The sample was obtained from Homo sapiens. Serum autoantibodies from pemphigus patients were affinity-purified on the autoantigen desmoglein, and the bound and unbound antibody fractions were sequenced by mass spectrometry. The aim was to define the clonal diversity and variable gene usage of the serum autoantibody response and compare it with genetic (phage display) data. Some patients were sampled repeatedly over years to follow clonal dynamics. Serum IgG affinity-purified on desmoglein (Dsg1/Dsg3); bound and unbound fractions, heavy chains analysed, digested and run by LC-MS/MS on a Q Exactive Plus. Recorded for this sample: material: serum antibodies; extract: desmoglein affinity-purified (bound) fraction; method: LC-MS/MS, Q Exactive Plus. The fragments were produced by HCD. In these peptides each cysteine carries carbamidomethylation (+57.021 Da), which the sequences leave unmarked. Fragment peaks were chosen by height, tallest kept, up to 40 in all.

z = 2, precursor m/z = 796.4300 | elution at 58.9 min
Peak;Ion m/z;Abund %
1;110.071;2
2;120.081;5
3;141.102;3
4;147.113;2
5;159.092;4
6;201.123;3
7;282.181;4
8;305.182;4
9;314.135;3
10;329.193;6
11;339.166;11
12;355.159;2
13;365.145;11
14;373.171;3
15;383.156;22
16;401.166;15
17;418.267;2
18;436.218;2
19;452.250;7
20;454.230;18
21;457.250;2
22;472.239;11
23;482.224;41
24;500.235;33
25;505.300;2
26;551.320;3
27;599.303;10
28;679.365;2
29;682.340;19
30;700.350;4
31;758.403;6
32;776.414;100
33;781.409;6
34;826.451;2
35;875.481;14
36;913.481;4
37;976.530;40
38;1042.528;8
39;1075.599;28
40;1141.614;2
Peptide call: (carb)-SLSSVVTVPSSSLGTK (99%)
Matched intensity: 46%
Backbone bonds with an ion: 9 of 15
From protein: Immunoglobulin heavy constant gamma 4 (IGHG4, P01861)
Location: 64-79
Species: Homo sapiens
Neutral mass: 1590.845 Da
Stretches of unproven order: S1-V5, G14-T15
Interpreted peaks:
  147.113 y1
  201.123 internal-LS
  305.182 y3
  418.267 y4
  472.239 internal-PSSSL
  505.300 y5
  679.365 y7
  758.403 y8-H2O
  776.414 y8
  875.481 y9
  976.530 y10
  1075.599 y11